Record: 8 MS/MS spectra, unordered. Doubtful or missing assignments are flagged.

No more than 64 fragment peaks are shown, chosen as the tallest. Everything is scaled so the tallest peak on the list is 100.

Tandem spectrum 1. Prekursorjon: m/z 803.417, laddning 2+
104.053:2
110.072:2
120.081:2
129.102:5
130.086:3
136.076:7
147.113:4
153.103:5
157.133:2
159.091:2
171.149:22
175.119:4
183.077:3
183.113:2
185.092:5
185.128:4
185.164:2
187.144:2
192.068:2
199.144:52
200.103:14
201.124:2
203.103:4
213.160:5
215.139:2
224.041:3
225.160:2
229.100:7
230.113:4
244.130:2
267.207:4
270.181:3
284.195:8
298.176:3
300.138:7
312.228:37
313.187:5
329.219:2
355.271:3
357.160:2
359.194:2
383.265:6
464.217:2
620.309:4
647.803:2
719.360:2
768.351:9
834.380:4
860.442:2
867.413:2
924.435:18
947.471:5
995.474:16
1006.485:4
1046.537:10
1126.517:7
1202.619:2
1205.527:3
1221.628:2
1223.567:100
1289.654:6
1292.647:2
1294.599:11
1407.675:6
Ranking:
#1 VVLAPMAGVC[+71.0371]NSAFR, 0.90
Protein match: Probable tRNA-dihydrouridine synthase 1 (dus1, P37567)
Peak identities:
m/z 175.119: y1
m/z 768.351: y6
m/z 867.413: y7
m/z 924.435: y8
m/z 995.474: y9
m/z 1126.517: y10
m/z 1223.567: y11
m/z 1294.599: y12
m/z 647.803: y12^2
m/z 1407.675: y13
m/z 199.144: b2
m/z 312.228: b3
m/z 383.265: b4
m/z 171.149: a2
m/z 355.271: a4
m/z 157.133: internal LA-28
m/z 185.128: internal LA
m/z 185.164: internal VL-28
m/z 213.160: internal VL
m/z 229.100: internal PM
m/z 284.195: internal VLA
m/z 300.138: internal APM
m/z 357.160: internal PMAG
m/z 104.053: immonium M
m/z 120.081: immonium F

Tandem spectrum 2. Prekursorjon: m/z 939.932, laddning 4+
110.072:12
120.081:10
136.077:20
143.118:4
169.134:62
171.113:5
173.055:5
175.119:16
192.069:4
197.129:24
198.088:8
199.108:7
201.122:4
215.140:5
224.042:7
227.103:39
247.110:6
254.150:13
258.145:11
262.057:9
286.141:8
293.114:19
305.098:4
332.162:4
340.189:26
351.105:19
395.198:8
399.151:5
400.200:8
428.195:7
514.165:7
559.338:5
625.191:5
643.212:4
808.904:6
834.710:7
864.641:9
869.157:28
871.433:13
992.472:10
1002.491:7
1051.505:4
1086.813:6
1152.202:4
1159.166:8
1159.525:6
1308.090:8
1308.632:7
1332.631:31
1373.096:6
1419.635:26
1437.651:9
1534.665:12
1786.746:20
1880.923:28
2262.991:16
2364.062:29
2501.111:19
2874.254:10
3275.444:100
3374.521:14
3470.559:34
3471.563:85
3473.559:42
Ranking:
#1 DGIPVGC[+71.0371]AVEMIHTYSLIHDDLPC[+71.0371]MDDDDLRR, 0.90
Protein match: Farnesyl diphosphate synthase (ispA, P54383)
Peak identities:
m/z 175.119: y1
m/z 559.338: y4
m/z 395.198: y6^2
m/z 1419.635: y11
m/z 1534.665: y12
m/z 1786.746: y14
m/z 2262.991: y18
m/z 2364.062: y19
m/z 2501.111: y20
m/z 2874.254: y23
m/z 1437.651: y23^2
m/z 3275.444: y27
m/z 3374.521: y28
m/z 3471.563: y29
m/z 173.055: b2
m/z 286.141: b3
m/z 258.145: a3
m/z 143.118: internal GI-28
m/z 169.134: internal PV-28
m/z 171.113: internal GI
m/z 197.129: internal PV
m/z 201.122: internal SL
m/z 254.150: internal PVG
m/z 428.195: internal PVGC[+71.0371]
m/z 110.072: immonium H
m/z 136.077: immonium Y

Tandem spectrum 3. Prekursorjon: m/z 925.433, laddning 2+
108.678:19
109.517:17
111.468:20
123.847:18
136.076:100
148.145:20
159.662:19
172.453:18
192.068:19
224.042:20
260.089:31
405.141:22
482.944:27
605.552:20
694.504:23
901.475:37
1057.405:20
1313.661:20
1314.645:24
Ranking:
#1 DGSYNPSDIGINNEGAVK, 0.60
#2 something unlisted, 0.40
Peak identities:
m/z 901.475: y9
m/z 1313.661: y13
m/z 260.089: b3
m/z 405.141: b4-18
m/z 136.076: immonium Y

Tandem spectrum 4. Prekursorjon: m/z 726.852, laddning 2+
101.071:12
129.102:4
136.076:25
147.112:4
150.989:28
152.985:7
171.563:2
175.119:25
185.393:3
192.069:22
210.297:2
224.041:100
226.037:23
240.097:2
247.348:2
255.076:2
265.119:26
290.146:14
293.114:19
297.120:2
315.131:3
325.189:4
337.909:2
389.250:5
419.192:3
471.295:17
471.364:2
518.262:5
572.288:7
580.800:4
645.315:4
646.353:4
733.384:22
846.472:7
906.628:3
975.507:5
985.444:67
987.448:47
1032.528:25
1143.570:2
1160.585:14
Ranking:
#1 YEQGEISKVEDR, 0.99
Modified residues: none; Bonds covered: 11 of 11; Protein match: Sulfur carrier protein FdhD (fdhD, P39756)
Peak identities:
m/z 175.119: y1
m/z 290.146: y2
m/z 419.192: y3
m/z 518.262: y4
m/z 646.353: y5
m/z 733.384: y6
m/z 846.472: y7
m/z 975.507: y8
m/z 1032.528: y9
m/z 1160.585: y10
m/z 580.800: y10^2
m/z 645.315: y11^2
m/z 293.114: b2
m/z 1143.570: y10-17
m/z 572.288: y10-17^2
m/z 265.119: a2
m/z 297.120: internal EQG-18
m/z 315.131: internal EQG
m/z 101.071: immonium Q
m/z 136.076: immonium Y

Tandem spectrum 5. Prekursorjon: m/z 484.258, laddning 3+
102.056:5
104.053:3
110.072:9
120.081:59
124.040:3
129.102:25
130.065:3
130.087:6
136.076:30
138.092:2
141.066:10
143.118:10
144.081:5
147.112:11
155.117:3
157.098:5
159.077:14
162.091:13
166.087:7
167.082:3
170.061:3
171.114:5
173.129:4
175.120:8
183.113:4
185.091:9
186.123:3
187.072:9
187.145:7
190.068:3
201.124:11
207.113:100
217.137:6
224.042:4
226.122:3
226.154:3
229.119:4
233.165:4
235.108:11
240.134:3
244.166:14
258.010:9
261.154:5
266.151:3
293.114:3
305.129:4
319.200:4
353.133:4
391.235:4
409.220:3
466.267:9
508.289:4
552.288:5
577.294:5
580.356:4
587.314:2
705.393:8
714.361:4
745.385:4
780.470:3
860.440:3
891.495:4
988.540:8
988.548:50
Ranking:
#1 SFLDPSVKGEFPK, 0.99
Modified residues: none; Bonds covered: 9 of 12; Protein match: 6-phospho-beta-glucosidase GmuD (gmuD, O05508)
Peak identities:
m/z 147.112: y1
m/z 244.166: y2
m/z 391.235: y3
m/z 577.294: y5
m/z 705.393: y6
m/z 891.495: y8
m/z 988.548: y9
m/z 552.288: y10^2
m/z 235.108: b2
m/z 129.102: y1-18
m/z 130.087: y1-17
m/z 226.154: y2-18
m/z 207.113: a2
m/z 157.098: internal PS-28
m/z 159.077: internal GE-28
m/z 167.082: internal PS-18
m/z 185.091: internal PS
m/z 186.123: internal KG
m/z 187.072: internal GE
m/z 201.124: internal LD-28
m/z 229.119: internal LD
m/z 102.056: immonium E
m/z 120.081: immonium F

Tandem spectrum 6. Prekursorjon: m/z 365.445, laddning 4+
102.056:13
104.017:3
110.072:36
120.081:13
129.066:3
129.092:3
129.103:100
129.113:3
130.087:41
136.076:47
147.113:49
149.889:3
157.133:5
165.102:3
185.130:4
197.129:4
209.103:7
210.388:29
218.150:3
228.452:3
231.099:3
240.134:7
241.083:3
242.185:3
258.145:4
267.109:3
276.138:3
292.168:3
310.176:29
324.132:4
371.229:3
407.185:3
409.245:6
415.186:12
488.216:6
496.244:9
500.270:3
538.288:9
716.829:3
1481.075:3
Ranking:
#1 IKEELNGHEVYK, 0.99
Modified residues: none; Bonds covered: 7 of 11; Protein match: Gluconokinase (gntK, P12011)
Peak identities:
m/z 147.113: y1
m/z 310.176: y2
m/z 409.245: y3
m/z 538.288: y4
m/z 242.185: b2
m/z 371.229: b3
m/z 500.270: b4
m/z 129.103: y1-18
m/z 130.087: y1-17
m/z 292.168: y2-18
m/z 240.134: internal KE-18
m/z 258.145: internal KE
m/z 267.109: internal HE
m/z 324.132: internal GHE
m/z 102.056: immonium E
m/z 110.072: immonium H
m/z 136.076: immonium Y

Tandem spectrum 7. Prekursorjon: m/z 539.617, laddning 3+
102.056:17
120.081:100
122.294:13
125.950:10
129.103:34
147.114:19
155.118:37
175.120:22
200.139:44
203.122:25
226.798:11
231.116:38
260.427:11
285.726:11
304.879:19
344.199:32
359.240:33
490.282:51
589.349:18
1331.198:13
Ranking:
#1 VMIIPTDEEVMIAR, 0.90
Modified residues: none; Bonds covered: 6 of 13; Protein match: Acetate kinase (ackA, P37877)
Peak identities:
m/z 175.120: y1
m/z 359.240: y3
m/z 490.282: y4
m/z 589.349: y5
m/z 231.116: b2
m/z 344.199: b3
m/z 203.122: a2
m/z 102.056: immonium E

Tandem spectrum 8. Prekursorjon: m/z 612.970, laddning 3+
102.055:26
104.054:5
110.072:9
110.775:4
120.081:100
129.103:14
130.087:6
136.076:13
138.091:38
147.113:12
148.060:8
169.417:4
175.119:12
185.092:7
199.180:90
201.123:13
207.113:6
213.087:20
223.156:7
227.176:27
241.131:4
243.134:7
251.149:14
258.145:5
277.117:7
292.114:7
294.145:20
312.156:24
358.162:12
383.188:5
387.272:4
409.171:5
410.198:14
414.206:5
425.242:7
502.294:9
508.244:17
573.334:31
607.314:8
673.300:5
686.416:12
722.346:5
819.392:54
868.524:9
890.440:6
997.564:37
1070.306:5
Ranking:
#1 LLEDLSFEAPDVTMEK, 0.90
Modified residues: none; Bonds covered: 7 of 15; Protein match: ATP-dependent protease ATPase subunit ClpY (clpY, P39778)
Peak identities:
m/z 147.113: y1
m/z 508.244: y4
m/z 607.314: y5
m/z 722.346: y6
m/z 819.392: y7
m/z 410.198: y7^2
m/z 890.440: y8
m/z 227.176: b2
m/z 129.103: y1-18
m/z 130.087: y1-17
m/z 258.145: y2-18
m/z 199.180: a2
m/z 185.092: internal PD-28
m/z 201.123: internal LS
m/z 213.087: internal PD
m/z 243.134: internal LE
m/z 277.117: internal FE
m/z 312.156: internal PDV
m/z 358.162: internal LED
m/z 102.055: immonium E
m/z 104.054: immonium M
m/z 120.081: immonium F

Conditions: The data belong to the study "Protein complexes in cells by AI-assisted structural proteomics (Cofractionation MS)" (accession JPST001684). The specimen is from Bacillus subtilis subsp. subtilis str. 168. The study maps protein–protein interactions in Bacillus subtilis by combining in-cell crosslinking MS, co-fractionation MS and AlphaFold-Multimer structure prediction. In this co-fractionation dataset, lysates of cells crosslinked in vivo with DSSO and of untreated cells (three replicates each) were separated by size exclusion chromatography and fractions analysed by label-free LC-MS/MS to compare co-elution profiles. Protease for the digest: trypsin. The experiment used Q Exactive as its mass spectrometer.